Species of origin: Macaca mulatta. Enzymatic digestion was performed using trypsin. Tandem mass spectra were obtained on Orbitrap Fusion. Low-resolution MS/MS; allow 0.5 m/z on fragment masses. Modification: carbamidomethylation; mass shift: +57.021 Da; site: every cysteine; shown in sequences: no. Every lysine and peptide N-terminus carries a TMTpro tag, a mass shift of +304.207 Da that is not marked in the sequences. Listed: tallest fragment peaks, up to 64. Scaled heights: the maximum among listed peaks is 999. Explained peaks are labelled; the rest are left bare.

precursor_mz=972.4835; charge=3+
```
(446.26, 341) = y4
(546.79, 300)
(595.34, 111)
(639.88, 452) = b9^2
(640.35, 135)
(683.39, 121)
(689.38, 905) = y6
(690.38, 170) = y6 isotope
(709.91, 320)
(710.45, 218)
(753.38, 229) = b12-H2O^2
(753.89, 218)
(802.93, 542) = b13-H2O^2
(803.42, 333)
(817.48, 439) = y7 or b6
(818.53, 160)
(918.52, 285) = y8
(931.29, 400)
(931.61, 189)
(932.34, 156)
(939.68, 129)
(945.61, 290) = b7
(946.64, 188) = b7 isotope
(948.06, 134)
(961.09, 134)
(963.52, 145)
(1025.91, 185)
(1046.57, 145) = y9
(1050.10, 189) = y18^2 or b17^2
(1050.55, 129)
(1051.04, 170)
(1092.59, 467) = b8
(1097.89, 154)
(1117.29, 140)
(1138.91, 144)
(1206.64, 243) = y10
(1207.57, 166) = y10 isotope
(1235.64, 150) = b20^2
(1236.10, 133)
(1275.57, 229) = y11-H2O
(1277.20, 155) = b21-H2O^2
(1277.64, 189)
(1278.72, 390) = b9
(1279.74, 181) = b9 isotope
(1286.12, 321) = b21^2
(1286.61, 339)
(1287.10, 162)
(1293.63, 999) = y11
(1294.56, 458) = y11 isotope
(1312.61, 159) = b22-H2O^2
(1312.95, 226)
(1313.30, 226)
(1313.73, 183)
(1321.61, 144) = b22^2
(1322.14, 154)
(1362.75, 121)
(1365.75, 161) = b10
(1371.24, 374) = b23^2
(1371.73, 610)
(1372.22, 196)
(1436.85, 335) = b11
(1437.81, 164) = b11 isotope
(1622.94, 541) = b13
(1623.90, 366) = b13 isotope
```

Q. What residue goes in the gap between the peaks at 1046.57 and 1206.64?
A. Here the gap is 160.07, a match for cysteine (C) with carbamidomethylation with its residue mass of 160.03.

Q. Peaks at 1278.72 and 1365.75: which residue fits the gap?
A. The residue matching the gap of 87.03 is serine (S), residue mass 87.03.

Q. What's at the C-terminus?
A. R, arginine.

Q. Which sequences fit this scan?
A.
* DGLVGAQFWSASVSCQTQDQTAVR (99%)

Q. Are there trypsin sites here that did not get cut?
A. Missed sites: 0.

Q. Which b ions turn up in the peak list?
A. b7, b8, b9, b10, b11, b13, b20, b21, b22 and b23.

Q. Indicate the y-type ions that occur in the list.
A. y4, y6, y8, y9, y10 and y11.